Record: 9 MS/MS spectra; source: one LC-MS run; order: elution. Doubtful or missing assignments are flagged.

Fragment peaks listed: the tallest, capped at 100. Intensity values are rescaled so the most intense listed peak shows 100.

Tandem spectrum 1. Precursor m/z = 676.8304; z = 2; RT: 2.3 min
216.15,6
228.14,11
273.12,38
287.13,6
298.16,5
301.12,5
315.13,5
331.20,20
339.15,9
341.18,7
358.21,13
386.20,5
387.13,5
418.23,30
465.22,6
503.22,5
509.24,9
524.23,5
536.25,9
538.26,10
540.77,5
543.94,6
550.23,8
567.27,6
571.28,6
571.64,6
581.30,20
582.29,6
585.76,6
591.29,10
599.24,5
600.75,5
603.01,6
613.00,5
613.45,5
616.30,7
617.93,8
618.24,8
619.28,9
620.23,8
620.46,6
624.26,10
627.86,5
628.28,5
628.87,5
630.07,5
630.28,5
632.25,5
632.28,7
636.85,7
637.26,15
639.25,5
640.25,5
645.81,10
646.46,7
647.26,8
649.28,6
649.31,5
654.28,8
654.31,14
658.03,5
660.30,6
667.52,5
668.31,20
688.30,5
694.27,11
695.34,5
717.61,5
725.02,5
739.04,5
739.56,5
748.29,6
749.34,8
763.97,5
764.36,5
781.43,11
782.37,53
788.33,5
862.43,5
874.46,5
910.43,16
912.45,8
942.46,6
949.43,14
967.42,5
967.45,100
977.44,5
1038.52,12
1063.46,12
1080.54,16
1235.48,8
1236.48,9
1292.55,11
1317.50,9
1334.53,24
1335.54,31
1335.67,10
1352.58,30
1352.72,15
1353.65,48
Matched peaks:
- 331.20: y3 +PSK
- 418.23: y4 +S
- 581.30: y5 +Y
- 695.34: y6 +N
- 782.37: y7 +S
- 910.43: y8 +Q
- 967.45: y9 +G
- 1080.54: y10 +I
- 540.77: y10^2
- 273.12: b3 +TGN
- 386.20: b4 +I
- 571.28: b6 +GQ
- 764.36: y7-H2O
- 949.43: y9-H2O
- 358.21: a4
- 668.31: p-NH3^2
Peptide call: TGNIGQSNYSPSK, probability 99%
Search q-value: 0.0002

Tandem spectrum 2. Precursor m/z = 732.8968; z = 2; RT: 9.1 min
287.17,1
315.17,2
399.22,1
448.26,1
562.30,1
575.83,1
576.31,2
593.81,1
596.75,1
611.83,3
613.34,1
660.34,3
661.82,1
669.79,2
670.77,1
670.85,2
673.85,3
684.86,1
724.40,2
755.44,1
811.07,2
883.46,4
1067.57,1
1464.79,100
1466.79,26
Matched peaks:
- 315.17: b3 +KDA
- 883.46: b9
- 1067.57: b11 +AL
- 660.34: y13-NH3^2
- 593.81: b12-H2O^2
- 287.17: a3
- 1464.79: p
Peptide call: KDAPGLETAALHNK, probability 60%

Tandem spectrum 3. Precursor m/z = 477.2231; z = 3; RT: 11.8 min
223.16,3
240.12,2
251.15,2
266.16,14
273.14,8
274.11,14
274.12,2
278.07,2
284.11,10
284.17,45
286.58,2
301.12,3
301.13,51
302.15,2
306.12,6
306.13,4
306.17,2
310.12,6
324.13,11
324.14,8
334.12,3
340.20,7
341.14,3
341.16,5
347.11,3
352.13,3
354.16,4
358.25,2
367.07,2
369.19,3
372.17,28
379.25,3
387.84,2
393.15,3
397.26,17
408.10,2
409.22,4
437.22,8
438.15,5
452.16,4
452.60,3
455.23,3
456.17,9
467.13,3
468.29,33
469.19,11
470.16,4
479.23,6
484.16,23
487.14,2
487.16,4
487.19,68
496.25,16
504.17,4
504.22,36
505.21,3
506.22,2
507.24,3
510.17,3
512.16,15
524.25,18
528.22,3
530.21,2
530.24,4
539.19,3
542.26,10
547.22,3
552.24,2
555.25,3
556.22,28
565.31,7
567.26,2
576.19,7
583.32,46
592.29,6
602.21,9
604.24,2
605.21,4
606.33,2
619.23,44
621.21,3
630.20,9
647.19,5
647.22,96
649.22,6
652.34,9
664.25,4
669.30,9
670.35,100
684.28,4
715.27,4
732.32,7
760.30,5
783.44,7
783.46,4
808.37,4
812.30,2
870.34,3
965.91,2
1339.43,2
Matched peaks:
- 284.17: y2 +HK
- 397.26: y3 +L
- 468.29: y4 +A
- 583.32: y5 +D
- 670.35: y6 +S
- 783.44: y7 +I
- 301.13: b2 +YH
- 372.17: b3 +A
- 487.19: b4 +D
- 647.22: b5 +C[Carbamidomethyl]
- 760.30: b6 +I
- 266.16: y2-H2O
- 565.31: y5-H2O
- 652.34: y6-H2O
- 354.16: b3-H2O
- 469.19: b4-H2O
- 273.14: a2
- 619.23: a5
- 732.32: a6
- 251.15: int. LH
- 274.11: int. SDA
- 274.12: int. C[Carbamidomethyl]I
- 324.13: int. HAD
- 437.22: int. DALH
- 484.16: int. HADC[Carbamidomethyl]
Peptide call: YHADC[Carbamidomethyl]ISDALHK, probability 99%
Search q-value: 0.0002

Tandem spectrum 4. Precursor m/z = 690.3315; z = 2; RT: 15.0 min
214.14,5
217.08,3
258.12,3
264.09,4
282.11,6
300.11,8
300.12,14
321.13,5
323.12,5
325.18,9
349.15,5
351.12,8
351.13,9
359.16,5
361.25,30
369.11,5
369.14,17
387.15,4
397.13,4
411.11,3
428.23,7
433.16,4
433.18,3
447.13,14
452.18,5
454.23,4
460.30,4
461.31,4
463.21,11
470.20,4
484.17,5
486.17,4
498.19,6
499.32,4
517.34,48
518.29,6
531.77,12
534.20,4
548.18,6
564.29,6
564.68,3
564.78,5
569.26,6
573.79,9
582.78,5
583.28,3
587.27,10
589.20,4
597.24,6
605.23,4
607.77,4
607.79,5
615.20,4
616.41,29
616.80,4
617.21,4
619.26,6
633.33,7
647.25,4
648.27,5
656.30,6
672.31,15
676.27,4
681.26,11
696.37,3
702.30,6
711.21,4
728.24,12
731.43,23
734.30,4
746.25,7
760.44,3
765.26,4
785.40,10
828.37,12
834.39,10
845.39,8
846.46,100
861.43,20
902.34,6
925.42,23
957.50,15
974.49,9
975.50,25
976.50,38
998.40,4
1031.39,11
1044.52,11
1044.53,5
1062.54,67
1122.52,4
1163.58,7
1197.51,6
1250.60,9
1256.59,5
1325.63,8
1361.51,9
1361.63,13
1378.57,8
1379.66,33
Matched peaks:
- 361.25: y3 +TIK
- 517.34: y5 +GV
- 616.41: y6 +V
- 731.43: y7 +D
- 846.46: y8 +D
- 975.50: y9 +E
- 1062.54: y10 +S
- 531.77: y10^2
- 1163.58: y11 +T
- 1250.60: y12 +S
- 217.08: b2 +ES
- 534.20: b5 +TSE
- 499.32: y5-H2O
- 957.50: y9-H2O
- 1044.52: y10-H2O
- 616.80: y12-H2O^2
- 300.12: b3-H2O
- 387.15: b4-H2O
- 746.25: b7-H2O
- 902.34: b9-H2O
- 1379.66: p
- 433.16: int. TSED
- 447.13: int. SEDD
Peptide call: ESTSEDDVGVTIK, probability 99%
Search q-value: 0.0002

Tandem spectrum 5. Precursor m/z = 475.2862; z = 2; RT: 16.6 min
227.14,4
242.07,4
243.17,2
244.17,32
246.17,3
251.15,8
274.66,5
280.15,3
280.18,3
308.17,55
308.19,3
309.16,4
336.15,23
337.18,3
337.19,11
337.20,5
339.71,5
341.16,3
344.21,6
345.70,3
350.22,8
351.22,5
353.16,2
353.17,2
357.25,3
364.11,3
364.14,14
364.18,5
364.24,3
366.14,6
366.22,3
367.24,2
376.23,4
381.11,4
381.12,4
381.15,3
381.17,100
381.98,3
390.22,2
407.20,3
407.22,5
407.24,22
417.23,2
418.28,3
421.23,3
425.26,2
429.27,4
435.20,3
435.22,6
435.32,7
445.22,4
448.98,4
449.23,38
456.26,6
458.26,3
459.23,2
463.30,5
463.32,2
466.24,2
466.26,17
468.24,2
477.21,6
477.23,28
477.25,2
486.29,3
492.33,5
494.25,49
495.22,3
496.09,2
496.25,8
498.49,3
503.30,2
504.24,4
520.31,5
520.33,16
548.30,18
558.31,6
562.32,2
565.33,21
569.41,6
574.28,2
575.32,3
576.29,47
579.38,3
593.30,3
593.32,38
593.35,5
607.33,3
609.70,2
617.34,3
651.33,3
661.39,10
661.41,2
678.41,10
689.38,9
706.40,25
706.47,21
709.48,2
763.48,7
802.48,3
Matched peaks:
- 244.17: y2 +PK
- 357.25: y3 +I
- 569.41: y5 +IV
- 706.47: y6 +H
- 763.48: y7 +G
- 381.17: b3 +WGH
- 494.25: b4 +I
- 593.32: b5 +V
- 706.40: b6 +I
- 227.14: y2-NH3
- 353.17: a3
- 466.26: a4
- 565.33: a5
- 678.41: a6
- 308.17: int. GHI
- 350.22: int. HIV
- 407.24: int. GHIV
Peptide call: WGHIVIPK, probability 99%
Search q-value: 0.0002

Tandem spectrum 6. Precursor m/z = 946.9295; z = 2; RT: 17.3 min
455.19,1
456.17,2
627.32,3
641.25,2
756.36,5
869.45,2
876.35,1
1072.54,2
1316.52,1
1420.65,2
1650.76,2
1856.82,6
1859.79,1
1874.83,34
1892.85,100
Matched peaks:
- 627.32: y5
- 756.36: y6 +E
- 869.45: y7 +L
- 1420.65: y12
- 1650.76: y14 +TE
- 455.19: b4-H2O
- 456.17: b4-NH3
- 641.25: b6-H2O
- 1892.85: p
Peptide call: QNTEGEYAMLEHESVR, probability 90%
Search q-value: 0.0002

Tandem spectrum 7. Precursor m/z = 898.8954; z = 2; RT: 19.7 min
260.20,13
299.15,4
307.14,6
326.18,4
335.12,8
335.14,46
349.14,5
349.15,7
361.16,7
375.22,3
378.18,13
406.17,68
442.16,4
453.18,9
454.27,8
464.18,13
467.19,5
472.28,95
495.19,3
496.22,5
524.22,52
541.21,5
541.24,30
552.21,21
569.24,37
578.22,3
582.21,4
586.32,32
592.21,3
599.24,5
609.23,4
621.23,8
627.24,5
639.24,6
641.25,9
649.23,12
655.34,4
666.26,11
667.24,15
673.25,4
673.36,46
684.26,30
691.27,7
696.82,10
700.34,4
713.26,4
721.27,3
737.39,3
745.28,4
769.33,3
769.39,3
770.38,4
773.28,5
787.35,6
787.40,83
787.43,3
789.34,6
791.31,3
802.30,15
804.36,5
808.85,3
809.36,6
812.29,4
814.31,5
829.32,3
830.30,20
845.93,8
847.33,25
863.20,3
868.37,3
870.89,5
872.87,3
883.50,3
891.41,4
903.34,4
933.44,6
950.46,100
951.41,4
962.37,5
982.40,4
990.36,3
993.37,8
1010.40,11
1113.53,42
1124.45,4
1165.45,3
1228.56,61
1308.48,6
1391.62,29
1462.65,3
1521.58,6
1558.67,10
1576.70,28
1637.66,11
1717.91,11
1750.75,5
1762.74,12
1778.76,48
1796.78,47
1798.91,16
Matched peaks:
- 260.20: y2 +IK
- 375.22: y3 +D
- 472.28: y4 +P
- 586.32: y5 +N
- 673.36: y6 +S
- 787.40: y7 +N
- 950.46: y8 +Y
- 1113.53: y9 +Y
- 1228.56: y10 +D
- 1391.62: y11 +Y
- 1462.65: y12 +A
- 1576.70: y13 +N
- 335.14: b3 +GYN
- 406.17: b4 +A
- 569.24: b5 +Y
- 684.26: b6 +D
- 847.33: b7 +Y
- 1010.40: b8 +Y
- 454.27: y4-H2O
- 655.34: y6-H2O
- 769.39: y7-H2O
- 770.38: y7-NH3
- 933.44: y8-NH3
- 552.21: b5-NH3
- 666.26: b6-H2O
- 667.24: b6-NH3
- 829.32: b7-H2O
- 830.30: b7-NH3
- 993.37: b8-NH3
- 1308.48: b11-NH3
- 307.14: a3
- 378.18: a4
- 541.24: a5
- 982.40: a8
- 1796.78: p
- 349.15: int. YNA
- 464.18: int. NAYD
Peptide call: GYNAYDYYNSNPDIK, probability 99%
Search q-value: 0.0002

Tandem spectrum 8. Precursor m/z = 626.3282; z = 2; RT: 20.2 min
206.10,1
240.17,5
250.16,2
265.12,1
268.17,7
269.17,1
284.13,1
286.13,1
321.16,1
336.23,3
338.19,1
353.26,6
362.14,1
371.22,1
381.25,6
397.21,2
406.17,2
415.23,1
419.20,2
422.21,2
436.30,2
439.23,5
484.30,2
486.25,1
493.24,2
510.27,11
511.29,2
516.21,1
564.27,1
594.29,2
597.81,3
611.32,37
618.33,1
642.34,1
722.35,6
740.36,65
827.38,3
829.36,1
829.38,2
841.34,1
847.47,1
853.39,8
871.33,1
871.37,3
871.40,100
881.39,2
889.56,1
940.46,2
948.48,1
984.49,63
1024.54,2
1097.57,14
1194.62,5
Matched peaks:
- 338.19: y2 +YR
- 439.23: y3 +T
- 510.27: y4 +A
- 611.32: y5 +T
- 740.36: y6 +E
- 871.40: y7 +M
- 984.49: y8 +L
- 1097.57: y9 +I
- 1194.62: y10 +P
- 597.81: y10^2
- 268.17: b3 +GPI
- 381.25: b4 +L
- 422.21: y3-NH3
- 493.24: y4-NH3
- 594.29: y5-NH3
- 722.35: y6-H2O
- 853.39: y7-H2O
- 240.17: a3
- 353.26: a4
- 265.12: int. TY
- 362.14: int. MET
Peptide call: GPILMETATYR, probability 99%
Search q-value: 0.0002

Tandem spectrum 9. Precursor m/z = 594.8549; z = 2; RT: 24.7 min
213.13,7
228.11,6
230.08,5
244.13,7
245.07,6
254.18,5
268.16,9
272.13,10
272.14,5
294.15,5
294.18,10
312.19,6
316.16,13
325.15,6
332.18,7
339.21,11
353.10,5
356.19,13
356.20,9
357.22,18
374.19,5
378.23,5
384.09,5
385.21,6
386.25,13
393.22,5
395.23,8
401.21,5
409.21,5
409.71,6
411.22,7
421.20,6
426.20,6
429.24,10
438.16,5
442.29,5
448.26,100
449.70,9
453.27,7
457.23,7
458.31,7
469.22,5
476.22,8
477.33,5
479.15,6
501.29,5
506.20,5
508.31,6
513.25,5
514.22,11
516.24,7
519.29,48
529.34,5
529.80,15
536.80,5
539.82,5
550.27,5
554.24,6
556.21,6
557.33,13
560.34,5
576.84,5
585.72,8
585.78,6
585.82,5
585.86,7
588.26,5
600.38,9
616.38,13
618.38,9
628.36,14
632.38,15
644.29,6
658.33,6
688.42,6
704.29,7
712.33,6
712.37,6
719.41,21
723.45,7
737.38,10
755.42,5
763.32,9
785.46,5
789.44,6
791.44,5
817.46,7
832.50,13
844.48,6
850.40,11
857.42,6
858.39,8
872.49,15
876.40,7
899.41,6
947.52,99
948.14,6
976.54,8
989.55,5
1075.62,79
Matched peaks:
- 448.26: y4
- 519.29: y5 +A
- 632.38: y6 +L
- 719.41: y7 +S
- 832.50: y8 +L
- 947.52: y9 +D
- 1075.62: y10 +K
- 357.22: b3 +IKD
- 557.33: b5 +LS
- 529.80: y10-NH3^2
- 339.21: b3-H2O
- 453.27: b4-NH3
- 723.45: b7-H2O
- 585.86: p-H2O^2
- 244.13: int. KD
- 429.24: int. DLSL
Peptide call: IKDLSLAPFGK, probability 99%
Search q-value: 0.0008

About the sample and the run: Enzymatic digestion was performed using trypsin. Spectrometer: timsTOF Pro.